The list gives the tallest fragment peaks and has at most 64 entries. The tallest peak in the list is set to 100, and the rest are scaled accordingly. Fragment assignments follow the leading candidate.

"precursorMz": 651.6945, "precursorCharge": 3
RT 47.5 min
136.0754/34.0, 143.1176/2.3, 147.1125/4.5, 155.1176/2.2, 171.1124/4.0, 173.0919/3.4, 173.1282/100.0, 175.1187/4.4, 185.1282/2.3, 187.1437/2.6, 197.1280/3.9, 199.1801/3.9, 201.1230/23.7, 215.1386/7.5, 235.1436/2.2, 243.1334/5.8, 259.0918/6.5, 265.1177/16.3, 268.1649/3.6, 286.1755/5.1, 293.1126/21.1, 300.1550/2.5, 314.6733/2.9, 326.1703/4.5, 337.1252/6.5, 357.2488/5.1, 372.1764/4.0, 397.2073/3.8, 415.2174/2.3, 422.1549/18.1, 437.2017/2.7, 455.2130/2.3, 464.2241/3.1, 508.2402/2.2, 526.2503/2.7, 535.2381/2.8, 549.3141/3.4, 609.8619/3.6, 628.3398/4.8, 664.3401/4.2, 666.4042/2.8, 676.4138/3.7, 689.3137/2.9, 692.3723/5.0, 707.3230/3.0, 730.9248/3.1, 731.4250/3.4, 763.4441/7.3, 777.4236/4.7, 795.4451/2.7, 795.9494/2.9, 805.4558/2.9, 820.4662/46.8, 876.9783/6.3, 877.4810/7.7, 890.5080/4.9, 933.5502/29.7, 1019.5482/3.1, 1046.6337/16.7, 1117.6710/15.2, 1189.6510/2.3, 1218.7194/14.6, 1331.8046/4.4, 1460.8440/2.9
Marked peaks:
136.0754  imm. Y
143.1176  int. LG-CO
147.1125  y1
171.1124  int. LG
173.0919  int. TA
173.1282  a2
185.1282  int. AL
187.1437  int. LT-CO
197.1280  int. LT-H2O
201.1230  b2
215.1386  int. LT
243.1334  int. EL
259.0918  int. EE
265.1177  int. YE-CO
268.1649  int. LTA-H2O
286.1755  int. LTA
293.1126  int. YE
357.2488  y3
372.1764  int. EEL
415.2174  int. ELTA
422.1549  int. YEE
464.2241  int. GSYR
535.2381  int. YEEL
609.8619  y11^2+
666.4042  y12^2+
676.4138  y5
730.9248  y13^2+
731.4250  y13^2+ isotope
763.4441  y6
795.4451  y14^2+
795.9494  y14^2+ isotope
820.4662  y7
876.9783  y15^2+
877.4810  y15^2+ isotope
933.5502  y8
1046.6337  y9
1117.6710  y10
1218.7194  y11
1331.8046  y12
1460.8440  y13
Sequence: TVYEELTALLGSYRPLK
Probability: 0.99
PTMs: none
Formula: C90H145N21O27
Calculated mass: 1952.0619 Da
Precursor error: -0.1 ppm
Matched intensity: 84%
Bond coverage: 13 of 16
From protein: signal-recognition-particle GTPase (COPRO5265_0698, B5Y8E9)
Protein's organism: Coprothermobacter proteolyticus

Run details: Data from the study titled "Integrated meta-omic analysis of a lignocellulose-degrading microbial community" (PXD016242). Sample conditions: organism: SEM1b microbial consortium (Ruminiclostridium thermocellum, Coprothermobacter proteolyticus, Methanothermobacter thermautotrophicus and others); material: cells from culture; medium: spruce cellulose medium; time: 18 h. Digestion protease: trypsin. Fragment spectra were generated by HCD and measured on Q Exactive.